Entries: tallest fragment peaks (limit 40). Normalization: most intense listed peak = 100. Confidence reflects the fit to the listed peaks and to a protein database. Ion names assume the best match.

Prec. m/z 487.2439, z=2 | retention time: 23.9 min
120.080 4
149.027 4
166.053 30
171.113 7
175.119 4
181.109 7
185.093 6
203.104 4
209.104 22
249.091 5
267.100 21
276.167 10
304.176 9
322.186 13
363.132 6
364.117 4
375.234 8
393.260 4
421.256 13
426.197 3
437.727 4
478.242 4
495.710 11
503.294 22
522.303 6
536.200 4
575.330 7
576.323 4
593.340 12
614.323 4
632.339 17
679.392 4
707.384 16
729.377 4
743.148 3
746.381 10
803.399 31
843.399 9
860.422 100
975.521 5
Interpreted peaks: 166.053 y1; 267.100 y2; 209.104 b2; 322.186 b3; 421.256 b4; 522.303 b5; 593.340 b6; 707.384 b7; 203.104 y2-CH4SO; 249.091 y2-H2O; 363.132 y3-H2O; 364.117 y3-NH3; 536.200 y5-NH3; 304.176 b3-H2O; 575.330 b6-H2O; 181.109 a2; 393.260 a4; 679.392 a7; 478.242 parent-H2O²⁺
Interpretation: HALVTANTM[Oxidation] (confidence 99%)
Monoisotopic mass: 972.4699 Da; Intensity explained: 41%; Species: Homo sapiens; Order not shown by the fragments: H1-A2

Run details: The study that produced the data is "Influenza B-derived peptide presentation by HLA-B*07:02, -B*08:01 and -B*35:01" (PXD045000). Sample origin: Homo sapiens. The sample: strain: C1R.B*35:01; material: B-lymphoblastoid cells; genotype: transfected with HLA-B*35:01; treatment: uninfected; extract: HLA class I peptides immunopurified with W6/32 antibody; fraction: pool 2. The experiment did not involve protease digestion of the sample. Note that the instrument was Q Exactive.